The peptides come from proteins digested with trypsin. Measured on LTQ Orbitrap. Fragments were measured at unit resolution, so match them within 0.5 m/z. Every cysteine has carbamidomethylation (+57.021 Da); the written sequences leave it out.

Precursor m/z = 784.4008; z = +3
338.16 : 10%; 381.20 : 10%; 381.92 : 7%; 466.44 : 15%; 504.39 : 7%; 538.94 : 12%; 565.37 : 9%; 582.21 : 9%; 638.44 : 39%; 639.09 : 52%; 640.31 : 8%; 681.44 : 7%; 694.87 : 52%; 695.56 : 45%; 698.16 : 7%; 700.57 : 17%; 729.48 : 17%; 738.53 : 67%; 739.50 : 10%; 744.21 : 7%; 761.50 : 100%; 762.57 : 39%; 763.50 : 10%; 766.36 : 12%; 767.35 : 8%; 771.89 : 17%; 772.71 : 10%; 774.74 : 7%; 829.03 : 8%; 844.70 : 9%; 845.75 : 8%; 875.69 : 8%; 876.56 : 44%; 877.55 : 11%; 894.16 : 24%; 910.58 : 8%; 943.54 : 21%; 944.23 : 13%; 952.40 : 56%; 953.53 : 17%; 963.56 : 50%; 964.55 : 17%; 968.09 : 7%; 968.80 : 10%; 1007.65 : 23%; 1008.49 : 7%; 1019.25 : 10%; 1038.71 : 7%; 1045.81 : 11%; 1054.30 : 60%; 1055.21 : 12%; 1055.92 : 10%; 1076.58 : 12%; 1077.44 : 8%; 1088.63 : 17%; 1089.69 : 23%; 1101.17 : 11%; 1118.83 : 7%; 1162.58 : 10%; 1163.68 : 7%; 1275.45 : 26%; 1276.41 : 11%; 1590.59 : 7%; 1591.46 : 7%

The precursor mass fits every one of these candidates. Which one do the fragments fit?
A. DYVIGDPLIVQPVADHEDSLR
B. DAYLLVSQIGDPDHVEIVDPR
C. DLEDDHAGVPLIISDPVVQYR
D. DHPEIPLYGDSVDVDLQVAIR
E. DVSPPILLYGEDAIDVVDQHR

The peptide is DLEDDHAGVPLIISDPVVQYR (C).

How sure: confident, 99%
Labelled peaks:
338.16 y2 +YR
466.44 y3 +Q
565.37 y4 +V
761.50 y6 +PV
381.20 y6++
876.56 y7 +D
963.56 y8 +S
1076.58 y9 +I
538.94 y9++
700.57 y12++ +PLI
1118.83 y20++
952.40 b9
1162.58 b11 +PL
582.21 b11++
1275.45 b12 +I
638.44 b12++
694.87 b13++ +I
738.53 b14++ +S
1590.59 b15 +D
844.70 b16++ +P
894.16 b17++ +V
943.54 b18++ +V
1007.65 b19++ +Q
729.48 b14-H2O++
762.57 y6 isotope
877.55 y7 isotope
953.53 b9 isotope
964.55 y8 isotope
1077.44 y9 isotope
1163.68 b11 isotope
1276.41 b12 isotope
1591.46 b15 isotope